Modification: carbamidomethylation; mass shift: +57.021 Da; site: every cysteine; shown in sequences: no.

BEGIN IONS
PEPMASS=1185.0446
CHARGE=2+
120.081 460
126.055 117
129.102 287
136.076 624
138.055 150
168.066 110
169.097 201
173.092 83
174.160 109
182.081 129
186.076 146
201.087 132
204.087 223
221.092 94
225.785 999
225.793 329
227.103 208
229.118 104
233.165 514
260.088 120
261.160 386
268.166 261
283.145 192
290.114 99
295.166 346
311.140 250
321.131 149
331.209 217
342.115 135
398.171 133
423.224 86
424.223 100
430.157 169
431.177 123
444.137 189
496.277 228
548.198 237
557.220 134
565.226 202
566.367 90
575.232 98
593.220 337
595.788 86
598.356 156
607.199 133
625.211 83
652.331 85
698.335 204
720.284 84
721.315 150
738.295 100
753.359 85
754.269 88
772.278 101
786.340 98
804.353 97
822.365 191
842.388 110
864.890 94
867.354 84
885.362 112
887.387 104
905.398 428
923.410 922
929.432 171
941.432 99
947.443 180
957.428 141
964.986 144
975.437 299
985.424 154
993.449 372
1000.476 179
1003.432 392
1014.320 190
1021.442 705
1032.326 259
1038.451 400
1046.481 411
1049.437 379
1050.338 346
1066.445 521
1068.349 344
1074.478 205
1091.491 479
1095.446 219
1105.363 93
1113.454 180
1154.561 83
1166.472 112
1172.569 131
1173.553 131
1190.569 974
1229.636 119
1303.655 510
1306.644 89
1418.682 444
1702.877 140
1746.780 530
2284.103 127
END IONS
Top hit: AEDNYKTTPAVLDSDGSYFLY [confident, 99%]
Explained intensity: 42% | Backbone bonds with an ion: 13 of 20 | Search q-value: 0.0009 | Specificity: one end was not made by the enzyme
Annotation:
  182.081 y1
  295.166 y2
  1066.445 y9
  201.087 b2
  430.157 b4
  593.220 b5
  721.315 b6
  822.365 b7
  923.410 b8
  1091.491 b10
  1190.569 b11
  595.788 b11 2+
  1303.655 b12
  652.331 b12 2+
  1418.682 b13
  753.359 b14 2+
  424.223 y3-H2O
  804.353 b7-H2O
  905.398 b8-H2O
  1003.432 b9-NH3
  1074.478 b10-NH3
  1172.569 b11-H2O
  1173.553 b11-NH3
  1746.780 b17-H2O
  173.092 a2
  565.226 a5
  260.088 int(SDG)
  268.166 int(PAV)
  398.171 int(SYF)
  431.177 int(LDSD)
  496.277 int(PAVLD)
  120.081 imm. F
  136.076 imm. Y

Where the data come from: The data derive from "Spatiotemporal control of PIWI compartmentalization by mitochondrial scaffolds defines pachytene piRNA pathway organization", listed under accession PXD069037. The sample comes from Mus musculus. The study asks how the mitochondrial scaffold protein ASZ1 organises pachytene piRNA biogenesis. ASZ1 was immunoprecipitated from adult wild-type mouse testes, with rabbit IgG as the control, and co-purifying proteins were identified by mass spectrometry. Experimental condition: material: testis; genotype: wild type; time: adult; extract: immunoprecipitate. Peptides were produced with trypsin as the protease. Measurements were performed with Q Exactive as the instrument. Where isotope peaks gave a fragment's charge, it was converted to its singly charged m/z.